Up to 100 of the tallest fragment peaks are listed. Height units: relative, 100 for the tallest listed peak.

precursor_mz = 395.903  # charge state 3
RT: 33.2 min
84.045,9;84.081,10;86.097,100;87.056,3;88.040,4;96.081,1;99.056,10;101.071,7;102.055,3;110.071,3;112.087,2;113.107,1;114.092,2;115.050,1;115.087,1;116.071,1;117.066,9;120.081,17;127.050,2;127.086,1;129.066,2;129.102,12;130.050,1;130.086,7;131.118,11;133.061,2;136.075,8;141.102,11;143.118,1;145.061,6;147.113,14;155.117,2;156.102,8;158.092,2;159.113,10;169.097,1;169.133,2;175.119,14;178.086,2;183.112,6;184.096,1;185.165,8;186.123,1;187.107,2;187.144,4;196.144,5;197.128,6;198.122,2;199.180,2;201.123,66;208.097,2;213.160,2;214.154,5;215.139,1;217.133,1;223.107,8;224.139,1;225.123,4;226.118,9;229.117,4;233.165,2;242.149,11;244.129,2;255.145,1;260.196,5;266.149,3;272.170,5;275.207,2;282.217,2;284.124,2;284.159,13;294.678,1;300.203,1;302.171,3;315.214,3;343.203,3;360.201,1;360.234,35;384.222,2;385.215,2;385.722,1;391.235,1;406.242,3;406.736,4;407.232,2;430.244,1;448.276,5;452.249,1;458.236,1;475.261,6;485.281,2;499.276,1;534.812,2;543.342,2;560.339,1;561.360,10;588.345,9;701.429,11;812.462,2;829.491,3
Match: GSVLQILDK[Carbamidomethyl]R 0.90
Chemical formula: C51H92N16O16
Intensity explained: 39%
Bond coverage: 8 of 9
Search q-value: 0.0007
Observed mass: 1184.687 Da
Peak assignments: {"imm(Q-NH3)": 84.045, "imm(L/I)": 86.097, "imm(D)": 88.040, "imm(Q)": 101.071, "imm(R-NH3)": 112.087, "a2": 117.066, "b2-H2O": 127.050, "b2": 145.061, "y1-NH3": 158.092, "y1": 175.119, "b3-H2O": 226.118, "b3": 244.129, "y4++": 294.678, "y2": 360.234, "y6-H2O++": 406.242, "y6-NH3++": 406.736, "y3-NH3": 458.236, "y3": 475.261, "y4": 588.345, "y5": 701.429, "y6-NH3": 812.462, "y6": 829.491}

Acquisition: Proteins were proteolysed with trypsin. The technique used to fragment the peptides was HCD.